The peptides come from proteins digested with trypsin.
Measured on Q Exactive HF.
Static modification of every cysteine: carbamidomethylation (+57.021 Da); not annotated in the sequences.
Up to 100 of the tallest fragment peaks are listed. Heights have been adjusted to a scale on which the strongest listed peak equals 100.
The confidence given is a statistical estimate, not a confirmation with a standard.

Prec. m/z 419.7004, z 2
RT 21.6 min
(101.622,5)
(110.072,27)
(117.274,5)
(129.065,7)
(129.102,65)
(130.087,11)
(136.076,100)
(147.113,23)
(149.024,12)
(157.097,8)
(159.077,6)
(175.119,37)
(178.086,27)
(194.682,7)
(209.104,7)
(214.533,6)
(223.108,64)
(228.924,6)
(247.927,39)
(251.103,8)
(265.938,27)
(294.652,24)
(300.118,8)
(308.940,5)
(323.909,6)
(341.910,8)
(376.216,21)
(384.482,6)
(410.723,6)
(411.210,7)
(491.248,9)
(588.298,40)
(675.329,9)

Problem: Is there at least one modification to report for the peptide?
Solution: No modification to report.

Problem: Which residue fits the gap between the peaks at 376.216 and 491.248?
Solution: gap=115.032; residue=aspartate (D); residue mass=115.027

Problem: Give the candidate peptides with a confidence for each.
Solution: YSPDSAAK
Estimated probability: 0.99

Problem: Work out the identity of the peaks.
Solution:
- 129.102: y1-H2O
- 130.087: y1-NH3
- 136.076: imm(Y)
- 147.113: y1
- 159.077: internal SA
- 223.108: a2
- 251.103: b2
- 294.652: y6++
- 300.118: internal SPD
- 376.216: y4
- 491.248: y5
- 588.298: y6
- 675.329: y7

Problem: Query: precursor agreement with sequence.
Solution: By calculation the m/z is 419.7007, which means an error of -0.7 ppm.

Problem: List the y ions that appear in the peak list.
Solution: y1, y4, y5, y6 and y7.